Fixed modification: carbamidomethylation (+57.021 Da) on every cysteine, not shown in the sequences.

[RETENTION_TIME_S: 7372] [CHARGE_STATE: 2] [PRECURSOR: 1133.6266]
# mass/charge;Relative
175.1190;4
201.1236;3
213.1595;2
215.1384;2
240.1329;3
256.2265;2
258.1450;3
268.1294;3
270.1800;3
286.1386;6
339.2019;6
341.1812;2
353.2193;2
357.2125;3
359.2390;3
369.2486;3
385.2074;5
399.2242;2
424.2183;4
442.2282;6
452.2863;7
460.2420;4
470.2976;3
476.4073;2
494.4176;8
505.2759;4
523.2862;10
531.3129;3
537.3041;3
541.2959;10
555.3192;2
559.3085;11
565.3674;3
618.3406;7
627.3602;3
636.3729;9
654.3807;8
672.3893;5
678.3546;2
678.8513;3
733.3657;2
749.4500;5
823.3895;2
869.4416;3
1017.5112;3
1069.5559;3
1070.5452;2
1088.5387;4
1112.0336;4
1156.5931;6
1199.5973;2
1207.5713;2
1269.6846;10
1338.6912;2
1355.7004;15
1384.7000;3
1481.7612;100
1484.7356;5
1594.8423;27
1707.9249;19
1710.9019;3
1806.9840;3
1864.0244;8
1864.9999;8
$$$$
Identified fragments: 175.1190 is y1+; 359.2390 is y3+; 869.4416 is y7+; 1069.5559 is y9+; 1156.5931 is y10+; 1269.6846 is y11+; 1384.7000 is y12+; 1481.7612 is y13+; 1594.8423 is y14+; 1806.9840 is y16+; 1864.0244 is y17+; 460.2420 is b5+; 559.3085 is b6+; 672.3893 is b7+; 1707.9249 is b16+; 286.1386 is b3-H2O+; 385.2074 is b4-H2O+; 442.2282 is b5-H2O+; 541.2959 is b6-H2O+; 654.3807 is b7-H2O+; 531.3129 is a6+; 201.1236 is internal TV; 213.1595 is internal VI; 240.1329 is internal TVG-H2O; 258.1450 is internal TVG; 270.1800 is internal GVI; 357.2125 is internal TVGV; 369.2486 is internal VGVI; 424.2183 is internal IFY
Proposed peptides:
1. TTTVGVIIPDISSIFYAELAR (highly likely)
PTMs: none
Chemical formula: C104H168N24O32
Calculated mass: 2265.2256 Da
Precursor error: +5.7 ppm
Source protein: Catabolite control protein A (BATR1942_12680, A0ABM5M003)
Order taken from the database: T1-V4, S13-I14, F15-Y16, A17-E18, L19-A20

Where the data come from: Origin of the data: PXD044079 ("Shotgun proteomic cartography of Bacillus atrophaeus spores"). The material is from Bacillus atrophaeus ATCC 9372. Recorded for this sample: strain: ATCC 9372; material: spores; extract: SDS-PAGE single band, trypsin digest. The protease here was trypsin. Which instrument? Q Exactive HF.